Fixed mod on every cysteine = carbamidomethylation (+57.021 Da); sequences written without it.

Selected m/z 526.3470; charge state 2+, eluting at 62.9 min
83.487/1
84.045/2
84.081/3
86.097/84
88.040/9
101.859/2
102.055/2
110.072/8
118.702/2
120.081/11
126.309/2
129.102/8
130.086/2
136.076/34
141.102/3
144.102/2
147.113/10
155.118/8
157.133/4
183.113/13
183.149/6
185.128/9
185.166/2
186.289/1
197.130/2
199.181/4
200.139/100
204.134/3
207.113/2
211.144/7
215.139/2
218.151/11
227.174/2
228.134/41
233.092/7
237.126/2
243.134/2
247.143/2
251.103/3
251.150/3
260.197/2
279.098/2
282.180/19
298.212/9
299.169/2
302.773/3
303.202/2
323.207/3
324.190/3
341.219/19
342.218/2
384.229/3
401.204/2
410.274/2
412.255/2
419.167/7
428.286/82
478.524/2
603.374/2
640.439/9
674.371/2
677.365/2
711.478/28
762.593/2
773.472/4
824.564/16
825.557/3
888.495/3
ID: NLIALVPLAK - firm
PTMs: none
Precursor error: -0.6 ppm
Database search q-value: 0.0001
From protein: Stretchin-Mlck, isoform U (Strn-Mlck, A0A0B4KG35)
Residues: 1019-1028
Species: Drosophila melanogaster
Peak identities:
y1	147.113
y2	218.151
y4	428.286
y6	640.439
y7	711.478
y8	824.564
b2	228.134
b3	341.219
b4	412.255
y1-H2O	129.102
y1-NH3	130.086
y4-H2O	410.274
b3-H2O	323.207
b3-NH3	324.190
a2	200.139
internal IA-CO	157.133
internal PL-CO	183.149
internal IA	185.128
internal VP	197.130
internal LI-CO	199.181
internal PL	211.144
internal LI	227.174
internal PLA	282.180
internal LIA	298.212
imm. K-NH3	84.081
imm. L/I	86.097

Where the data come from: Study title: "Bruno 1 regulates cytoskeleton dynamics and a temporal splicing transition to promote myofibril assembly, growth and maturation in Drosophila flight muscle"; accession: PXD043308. Species sampled: Drosophila melanogaster. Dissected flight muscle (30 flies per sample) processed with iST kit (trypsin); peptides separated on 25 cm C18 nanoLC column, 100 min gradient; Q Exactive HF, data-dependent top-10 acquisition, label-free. Conditions of this sample: material: flight muscle. The protease here was trypsin. Fragmentation was carried out by HCD, with Q Exactive HF as the instrument.